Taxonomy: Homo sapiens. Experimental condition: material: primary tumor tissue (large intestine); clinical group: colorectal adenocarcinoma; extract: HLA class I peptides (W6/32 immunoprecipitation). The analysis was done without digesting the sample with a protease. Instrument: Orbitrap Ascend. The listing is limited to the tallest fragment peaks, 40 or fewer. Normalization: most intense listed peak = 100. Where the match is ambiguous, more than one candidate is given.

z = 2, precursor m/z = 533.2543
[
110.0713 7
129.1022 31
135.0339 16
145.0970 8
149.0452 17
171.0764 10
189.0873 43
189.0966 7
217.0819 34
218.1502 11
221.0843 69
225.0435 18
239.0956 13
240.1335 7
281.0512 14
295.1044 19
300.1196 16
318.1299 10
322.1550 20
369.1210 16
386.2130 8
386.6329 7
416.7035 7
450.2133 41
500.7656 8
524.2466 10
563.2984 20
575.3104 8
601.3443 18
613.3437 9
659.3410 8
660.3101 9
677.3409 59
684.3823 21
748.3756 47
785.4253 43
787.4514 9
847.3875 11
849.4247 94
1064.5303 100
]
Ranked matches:
#1 SETANIQRM[+15.9949] - 99%
Monoisotopic mass: 1064.4921 Da; Error: +1.9 ppm; Protein match: Synaptopodin-2 (SYNPO2, Q9UMS6); Residues: 574-582; Observed mass: 1064.494 Da; Order not shown by the fragments: S1-E2, R8-M9
Ions assigned: a2 at 189.09, b2 at 217.08, b3-H2O at 300.12, b3 at 318.13, y2 at 322.16, y3-CH4SO at 386.21, y7-NH3++ at 416.70, y3 at 450.21, precursor-H2O++ at 524.25, y4 at 563.30, y5-CH4SO at 613.34, y5-NH3 at 660.31, y5 at 677.34, y6-CH4SO at 684.38, y6 at 748.38, y7-CH4SO at 785.43, y7 at 849.42